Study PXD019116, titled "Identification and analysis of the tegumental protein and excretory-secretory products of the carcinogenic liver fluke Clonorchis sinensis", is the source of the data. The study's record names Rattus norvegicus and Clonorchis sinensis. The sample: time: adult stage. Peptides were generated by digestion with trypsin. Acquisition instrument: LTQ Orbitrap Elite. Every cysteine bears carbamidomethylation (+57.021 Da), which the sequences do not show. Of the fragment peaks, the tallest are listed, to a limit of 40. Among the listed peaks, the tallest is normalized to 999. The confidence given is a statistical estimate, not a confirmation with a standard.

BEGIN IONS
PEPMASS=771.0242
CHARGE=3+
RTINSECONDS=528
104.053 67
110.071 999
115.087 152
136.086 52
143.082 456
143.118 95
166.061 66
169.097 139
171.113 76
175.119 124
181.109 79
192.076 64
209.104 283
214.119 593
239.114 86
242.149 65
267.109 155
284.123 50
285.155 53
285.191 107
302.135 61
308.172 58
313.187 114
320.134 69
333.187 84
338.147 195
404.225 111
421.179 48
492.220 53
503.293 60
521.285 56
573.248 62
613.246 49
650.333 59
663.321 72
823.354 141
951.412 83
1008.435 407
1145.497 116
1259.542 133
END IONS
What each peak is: 104.053 immonium M, 110.071 immonium H, 115.087 a2, 143.082 b2, 143.118 int. AV-CO, 171.113 int. AV, 175.119 y1, 181.109 int. AH-CO, 209.104 int. AH, 214.119 b3, 239.114 int. HE-CO, 242.149 int. AAV, 267.109 int. HE, 284.123 int. EAT-H2O, 285.191 a4, 302.135 int. EAT, 308.172 int. VAH, 313.187 b4, 320.134 int. AHE-H2O, 333.187 y3, 338.147 int. AHE, 404.225 y4, 503.293 y5, 521.285 b6, 573.248 y10(2+), 663.321 y6, 823.354 y7, 951.412 y8, 1008.435 y9, 1145.497 y10, 1259.542 y11
Likeliest peptide: AAAVAHEATMVNHGQCCVAGTR - confident, 99%
Modifications: only the fixed ones; Error: +4.0 ppm; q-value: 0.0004; Observed mass: 2310.051 Da; Order taken from the database: A5-H6, E7-V11, G20-T21